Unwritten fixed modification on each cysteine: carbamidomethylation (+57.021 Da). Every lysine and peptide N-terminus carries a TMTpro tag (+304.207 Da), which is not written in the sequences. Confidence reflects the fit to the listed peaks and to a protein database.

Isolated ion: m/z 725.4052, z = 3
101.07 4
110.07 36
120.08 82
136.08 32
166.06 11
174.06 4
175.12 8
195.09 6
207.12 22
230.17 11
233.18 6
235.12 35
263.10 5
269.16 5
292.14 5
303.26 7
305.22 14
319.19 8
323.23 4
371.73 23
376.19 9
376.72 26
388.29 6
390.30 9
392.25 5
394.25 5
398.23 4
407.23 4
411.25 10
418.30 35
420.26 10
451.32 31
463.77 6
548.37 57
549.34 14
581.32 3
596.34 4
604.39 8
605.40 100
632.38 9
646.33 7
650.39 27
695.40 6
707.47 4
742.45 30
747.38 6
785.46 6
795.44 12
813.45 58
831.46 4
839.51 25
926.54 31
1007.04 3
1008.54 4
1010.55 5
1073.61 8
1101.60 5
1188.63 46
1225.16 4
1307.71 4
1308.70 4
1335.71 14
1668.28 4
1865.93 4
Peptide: IMTYLFDFPHGPK
Conf.: confident
Not ruled out: none
Mods: only the fixed ones | Molecular formula: C92[13C]14H158N18[15N]4O24S | Theoretical neutral mass: 2173.1891 Da | Precursor mass error: +2.1 ppm | Matched intensity: 80% | Bond coverage: 12 of 12 | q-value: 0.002 | From protein: Cytosolic purine 5'-nucleotidase (NT5C2, P49902) | Protein positions: 259-271 | Measured neutral mass: 2173.194 Da | Residues whose order the peaks leave open: none
Matched peaks: y1 (451.32); y2 (548.37); y3 (605.40); y4 (742.45); y4²⁺ (371.73); y5 (839.51); y5²⁺ (420.26); y7 (1101.60); b1 (418.30); b2 (549.34); b3 (650.39); b4 (813.45); b5 (926.54); b6 (1073.61); b7 (1188.63); b8 (1335.71); b3-H2O (632.38); b4-H2O (795.44); a1 (390.30); a4 (785.46); a8 (1307.71); int. HG (195.09); int. PH-CO (207.12); int. PH (235.12); int. FD (263.10); int. PHG (292.14); int. LFD (376.19); imm H (110.07); imm F (120.08); imm Y (136.08); tag ion (305.22); a8+i (1308.70)

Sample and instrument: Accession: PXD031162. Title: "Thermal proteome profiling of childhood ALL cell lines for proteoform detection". organism=Homo sapiens. Peptides were produced with trypsin as the protease. Acquired on Q Exactive HF with HCD.